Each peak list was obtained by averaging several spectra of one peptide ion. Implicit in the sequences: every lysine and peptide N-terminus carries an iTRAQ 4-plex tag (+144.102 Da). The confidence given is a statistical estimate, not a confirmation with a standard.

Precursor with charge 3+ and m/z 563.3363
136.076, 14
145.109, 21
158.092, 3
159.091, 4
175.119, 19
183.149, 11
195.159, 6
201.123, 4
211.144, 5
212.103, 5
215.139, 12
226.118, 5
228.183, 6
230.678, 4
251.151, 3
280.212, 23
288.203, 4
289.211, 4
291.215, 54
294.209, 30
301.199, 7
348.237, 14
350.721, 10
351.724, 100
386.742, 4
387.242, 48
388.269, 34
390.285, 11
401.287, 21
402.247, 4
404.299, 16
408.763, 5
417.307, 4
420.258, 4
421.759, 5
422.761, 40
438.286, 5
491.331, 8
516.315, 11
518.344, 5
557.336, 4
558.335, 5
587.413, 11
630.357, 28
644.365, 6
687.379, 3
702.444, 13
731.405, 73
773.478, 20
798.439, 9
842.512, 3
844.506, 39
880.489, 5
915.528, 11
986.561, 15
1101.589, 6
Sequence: KAVDAAITNDLLR [0.99]
PTMs: only the fixed ones; Molecular formula: C68[13C]6H130N20[15N]2O22; Theoretical neutral mass: 1686.9872 Da; Cleavages seen: 11 of 12; Order not fixed by the main ion series: A2-V3
Fragment assignments: y1+ at 175.12, y2+ at 288.20, y3+ at 401.29, y4+ at 516.32, y5+ at 630.36, y6+ at 731.41, y8+ at 915.53, y9+ at 986.56, y10+ at 1101.59, b1+ at 417.31, b3+ at 587.41, b3++ at 294.21, b4+ at 702.44, b4++ at 351.72, b5+ at 773.48, b5++ at 387.24, b6+ at 844.51, b6++ at 422.76, b10++ at 644.37, y1-NH3+ at 158.09, prec-H2O+++ at 557.34, int(IT) at 215.14, whole tag at 145.11

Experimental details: The sample derives from Plasmodium falciparum. The experiment used HCD for fragmentation.